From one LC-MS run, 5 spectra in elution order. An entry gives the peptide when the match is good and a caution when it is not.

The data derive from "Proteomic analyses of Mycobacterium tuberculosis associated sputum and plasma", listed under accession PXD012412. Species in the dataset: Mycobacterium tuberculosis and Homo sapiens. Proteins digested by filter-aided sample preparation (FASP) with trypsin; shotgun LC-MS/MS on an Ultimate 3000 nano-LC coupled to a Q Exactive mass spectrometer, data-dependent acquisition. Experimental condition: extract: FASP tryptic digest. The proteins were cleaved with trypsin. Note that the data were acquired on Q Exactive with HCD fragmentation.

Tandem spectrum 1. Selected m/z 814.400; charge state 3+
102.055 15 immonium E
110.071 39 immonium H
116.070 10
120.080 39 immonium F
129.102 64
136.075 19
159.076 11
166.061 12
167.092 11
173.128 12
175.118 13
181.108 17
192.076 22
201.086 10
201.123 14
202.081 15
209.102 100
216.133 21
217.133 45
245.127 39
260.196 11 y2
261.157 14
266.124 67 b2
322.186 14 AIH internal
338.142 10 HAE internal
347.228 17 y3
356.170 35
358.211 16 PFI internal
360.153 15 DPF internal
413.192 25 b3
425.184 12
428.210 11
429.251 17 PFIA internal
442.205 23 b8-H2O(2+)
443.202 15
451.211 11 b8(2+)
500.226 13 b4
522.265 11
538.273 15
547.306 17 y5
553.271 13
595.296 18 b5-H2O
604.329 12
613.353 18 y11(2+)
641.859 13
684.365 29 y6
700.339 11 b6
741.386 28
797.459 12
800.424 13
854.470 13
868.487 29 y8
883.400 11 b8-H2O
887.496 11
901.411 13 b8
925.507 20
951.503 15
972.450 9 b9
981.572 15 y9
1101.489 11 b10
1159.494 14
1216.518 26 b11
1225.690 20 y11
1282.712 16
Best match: AH(+57.02)FSISNSAEDPFIAIHAESKL
Confidence: doubtful, 25%
Other candidates: (+57.02)-AHFSISNSAEDPFIAIHAESKL [doubtful, 15%]
The peaks do not settle the modification site.
Observed mass: 2440.178 Da

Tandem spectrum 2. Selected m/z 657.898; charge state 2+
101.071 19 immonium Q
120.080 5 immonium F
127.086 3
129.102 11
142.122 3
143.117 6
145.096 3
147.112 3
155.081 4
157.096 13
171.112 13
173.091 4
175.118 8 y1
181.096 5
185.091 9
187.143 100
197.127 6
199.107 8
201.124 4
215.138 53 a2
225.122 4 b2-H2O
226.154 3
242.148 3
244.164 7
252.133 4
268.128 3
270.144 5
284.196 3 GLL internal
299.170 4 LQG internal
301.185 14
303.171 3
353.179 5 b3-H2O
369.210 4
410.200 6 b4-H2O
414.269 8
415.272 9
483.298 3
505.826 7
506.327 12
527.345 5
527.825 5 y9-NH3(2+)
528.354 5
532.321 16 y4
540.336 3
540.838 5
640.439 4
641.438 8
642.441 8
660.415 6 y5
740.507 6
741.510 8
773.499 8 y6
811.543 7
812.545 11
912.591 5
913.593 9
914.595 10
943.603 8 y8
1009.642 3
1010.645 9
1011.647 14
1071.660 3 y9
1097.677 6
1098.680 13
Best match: ELQGLLKPLFR via the M+1 peak
Confidence: confident, 99%
Other candidates: nothing close
Modifications: none; Chemical formula: C62H104N16O15; Monoisotopic mass: 1312.7867 Da; Explained intensity: 27%; Observed mass: 1313.781 Da (M+1 peak)

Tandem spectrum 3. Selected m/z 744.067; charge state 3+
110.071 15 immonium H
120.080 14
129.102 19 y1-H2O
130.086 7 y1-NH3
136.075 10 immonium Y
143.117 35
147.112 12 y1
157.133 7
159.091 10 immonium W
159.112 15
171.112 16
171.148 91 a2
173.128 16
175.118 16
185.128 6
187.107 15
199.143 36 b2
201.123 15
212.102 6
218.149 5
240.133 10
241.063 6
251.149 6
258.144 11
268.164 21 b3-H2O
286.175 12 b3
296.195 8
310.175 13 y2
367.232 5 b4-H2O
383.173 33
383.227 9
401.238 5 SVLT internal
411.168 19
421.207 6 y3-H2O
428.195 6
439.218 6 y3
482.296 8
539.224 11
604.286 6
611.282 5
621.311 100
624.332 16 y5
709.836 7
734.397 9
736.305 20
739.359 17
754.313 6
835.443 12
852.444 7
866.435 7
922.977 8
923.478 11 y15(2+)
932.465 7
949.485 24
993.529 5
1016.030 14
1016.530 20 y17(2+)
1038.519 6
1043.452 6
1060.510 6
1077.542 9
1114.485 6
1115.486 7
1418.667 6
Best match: VVSVLTVVHQDW(+15.99)LNGKEYK
Confidence: doubtful, 35%
Other candidates: nothing close
Observed mass: 2229.179 Da

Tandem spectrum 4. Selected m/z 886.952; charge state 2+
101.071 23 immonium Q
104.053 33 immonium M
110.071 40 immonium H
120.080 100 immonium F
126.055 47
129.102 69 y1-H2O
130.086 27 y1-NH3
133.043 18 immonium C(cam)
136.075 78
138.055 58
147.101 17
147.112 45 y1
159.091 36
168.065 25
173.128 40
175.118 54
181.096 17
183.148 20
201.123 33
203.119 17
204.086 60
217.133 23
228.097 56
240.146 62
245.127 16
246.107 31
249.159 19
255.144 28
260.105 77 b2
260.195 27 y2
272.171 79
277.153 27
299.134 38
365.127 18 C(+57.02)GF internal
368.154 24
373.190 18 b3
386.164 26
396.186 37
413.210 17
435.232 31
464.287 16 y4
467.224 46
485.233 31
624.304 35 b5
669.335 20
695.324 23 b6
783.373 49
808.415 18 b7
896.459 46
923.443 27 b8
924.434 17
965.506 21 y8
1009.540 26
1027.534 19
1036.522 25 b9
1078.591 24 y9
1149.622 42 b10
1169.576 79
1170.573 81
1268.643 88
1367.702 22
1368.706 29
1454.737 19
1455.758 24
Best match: MQINHAIDIIC(+57.02)GFLK
Confidence: fairly confident, 90%
Other candidates: nothing close
Modifications: carbamidomethylation on C11; Chemical formula: C79H129N21O21S2; Monoisotopic mass: 1771.9113 Da; Explained intensity: 31%; Observed mass: 1771.889 Da

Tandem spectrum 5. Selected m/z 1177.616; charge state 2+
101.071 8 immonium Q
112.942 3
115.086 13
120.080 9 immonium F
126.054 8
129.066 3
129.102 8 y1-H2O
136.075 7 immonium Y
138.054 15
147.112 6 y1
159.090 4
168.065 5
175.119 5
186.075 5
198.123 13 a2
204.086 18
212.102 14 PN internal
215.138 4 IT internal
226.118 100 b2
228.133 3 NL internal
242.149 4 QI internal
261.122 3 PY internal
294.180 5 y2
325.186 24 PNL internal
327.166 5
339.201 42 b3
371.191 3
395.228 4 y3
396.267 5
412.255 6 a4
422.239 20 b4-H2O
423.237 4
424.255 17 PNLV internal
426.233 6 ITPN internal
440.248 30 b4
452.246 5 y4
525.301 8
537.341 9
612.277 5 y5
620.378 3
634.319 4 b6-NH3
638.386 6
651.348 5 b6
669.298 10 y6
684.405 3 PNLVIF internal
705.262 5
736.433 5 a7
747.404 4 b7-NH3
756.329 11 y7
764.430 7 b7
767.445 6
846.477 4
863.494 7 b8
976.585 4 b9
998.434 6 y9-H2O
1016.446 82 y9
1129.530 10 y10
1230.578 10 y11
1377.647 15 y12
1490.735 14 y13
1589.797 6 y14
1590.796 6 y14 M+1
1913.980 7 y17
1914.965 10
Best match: PQITPNLVIFTIPYSGC(+57.02)GTFK via the M+1 peak
Confidence: fairly confident, 90%
Other candidates: nothing close
Modifications: carbamidomethylation on C17; Chemical formula: C110H169N25O30S; Monoisotopic mass: 2352.2188 Da; Explained intensity: 79%; Observed mass: 2353.217 Da (M+1 peak)